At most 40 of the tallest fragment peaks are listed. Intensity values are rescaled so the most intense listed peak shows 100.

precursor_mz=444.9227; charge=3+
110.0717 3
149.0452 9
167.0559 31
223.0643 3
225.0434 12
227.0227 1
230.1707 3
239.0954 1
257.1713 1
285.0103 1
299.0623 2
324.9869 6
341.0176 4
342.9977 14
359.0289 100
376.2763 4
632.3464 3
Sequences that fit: not identified

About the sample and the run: Taxon: Mus musculus. Experimental condition: strain: C57BL/6J; material: pancreatic islets.